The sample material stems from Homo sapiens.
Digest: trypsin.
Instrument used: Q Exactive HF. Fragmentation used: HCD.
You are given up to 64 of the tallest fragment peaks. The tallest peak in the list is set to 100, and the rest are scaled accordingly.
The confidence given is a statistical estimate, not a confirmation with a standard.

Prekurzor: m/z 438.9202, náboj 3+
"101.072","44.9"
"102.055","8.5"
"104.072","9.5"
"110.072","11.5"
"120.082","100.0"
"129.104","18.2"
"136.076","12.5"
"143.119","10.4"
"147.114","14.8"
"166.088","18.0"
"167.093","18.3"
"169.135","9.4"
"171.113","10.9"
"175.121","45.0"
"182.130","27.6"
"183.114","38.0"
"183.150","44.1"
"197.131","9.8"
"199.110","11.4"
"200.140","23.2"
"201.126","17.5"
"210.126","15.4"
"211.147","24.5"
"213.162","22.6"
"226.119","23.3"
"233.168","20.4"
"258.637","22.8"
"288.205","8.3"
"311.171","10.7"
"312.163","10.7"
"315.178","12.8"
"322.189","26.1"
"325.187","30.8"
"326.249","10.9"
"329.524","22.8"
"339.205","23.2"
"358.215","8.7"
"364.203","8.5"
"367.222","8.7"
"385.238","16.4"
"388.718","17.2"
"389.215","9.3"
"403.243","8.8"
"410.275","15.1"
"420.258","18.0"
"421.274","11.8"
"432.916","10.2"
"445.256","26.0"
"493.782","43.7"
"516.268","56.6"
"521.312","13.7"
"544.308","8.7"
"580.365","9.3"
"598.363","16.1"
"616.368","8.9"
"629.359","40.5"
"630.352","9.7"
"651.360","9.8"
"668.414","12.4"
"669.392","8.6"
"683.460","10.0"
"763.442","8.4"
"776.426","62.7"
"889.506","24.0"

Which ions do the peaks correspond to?
y_1 +R 175.121, y_2 +F 322.189, y_3 +H(cam) 516.268, y_3++ 258.637, y_4 +I 629.359, y_4++ 315.178, y_5 +F 776.426, y_5++ 388.718, y_6 +L 889.506, y_6++ 445.256, y_7++ +P 493.782, y_7+++ 329.524, y_8++ +T 544.308, b_2-H2O 210.126, b_3-H2O 311.171, b_5-H2O 521.312, a_1 101.072, a_2 200.140, parent-H2O+++ 432.916, int. TP-CO 171.113, int. VT-H2O 183.114, int. TP 199.110, int. VT 201.126, int. PLF 358.215, H immonium 110.072, F immonium 120.082

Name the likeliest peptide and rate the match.
QVTPLFIH(cam)FR
Conf.: 0.90